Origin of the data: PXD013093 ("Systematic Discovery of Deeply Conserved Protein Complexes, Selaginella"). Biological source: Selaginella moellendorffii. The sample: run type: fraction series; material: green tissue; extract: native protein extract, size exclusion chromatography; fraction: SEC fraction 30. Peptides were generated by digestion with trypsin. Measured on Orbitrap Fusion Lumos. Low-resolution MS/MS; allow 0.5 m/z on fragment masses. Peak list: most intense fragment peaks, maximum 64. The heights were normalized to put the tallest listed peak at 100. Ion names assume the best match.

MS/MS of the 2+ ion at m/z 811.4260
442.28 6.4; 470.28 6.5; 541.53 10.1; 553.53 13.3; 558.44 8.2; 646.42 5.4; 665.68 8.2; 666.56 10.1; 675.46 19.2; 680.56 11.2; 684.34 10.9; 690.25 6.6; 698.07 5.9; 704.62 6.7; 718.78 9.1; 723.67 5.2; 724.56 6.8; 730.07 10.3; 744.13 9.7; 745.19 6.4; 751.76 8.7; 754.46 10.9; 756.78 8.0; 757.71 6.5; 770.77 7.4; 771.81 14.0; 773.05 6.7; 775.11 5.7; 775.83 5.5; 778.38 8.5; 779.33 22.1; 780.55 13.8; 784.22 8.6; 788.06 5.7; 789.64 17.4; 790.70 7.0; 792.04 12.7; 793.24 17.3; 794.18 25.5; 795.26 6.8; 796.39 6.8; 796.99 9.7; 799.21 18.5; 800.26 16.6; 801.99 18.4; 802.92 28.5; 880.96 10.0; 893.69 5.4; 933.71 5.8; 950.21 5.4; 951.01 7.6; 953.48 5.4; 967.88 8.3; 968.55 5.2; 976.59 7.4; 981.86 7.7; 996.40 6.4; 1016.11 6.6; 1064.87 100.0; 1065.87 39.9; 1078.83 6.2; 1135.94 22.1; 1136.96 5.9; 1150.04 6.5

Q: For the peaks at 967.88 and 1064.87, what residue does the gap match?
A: The observed gap, 96.99, agrees with the residue mass of proline (P), 97.05.

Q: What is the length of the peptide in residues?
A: Residue count: 16.

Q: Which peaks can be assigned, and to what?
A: {"b5-NH3": 470.28, "b6-NH3": 541.53, "y5": 553.53, "b6": 558.44, "y6": 666.56, "y13²⁺": 690.25, "y14²⁺": 718.78, "b8-H2O": 724.56, "precursor-H2O²⁺": 802.92, "y8": 880.96, "y9": 967.88, "y10": 1064.87, "y10 M+1": 1065.87, "y11": 1135.94, "y11 M+1": 1136.96}

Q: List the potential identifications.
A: VSGNEAPSTLISFATK, probability 99%

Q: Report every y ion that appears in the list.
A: y5, y6, y8, y9, y10, y11, y13 and y14.

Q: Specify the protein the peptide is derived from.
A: Clathrin heavy chain (SELMODRAFT_149750, D8RTG1), residues 216 to 231; number of other genes with the same peptide: 1.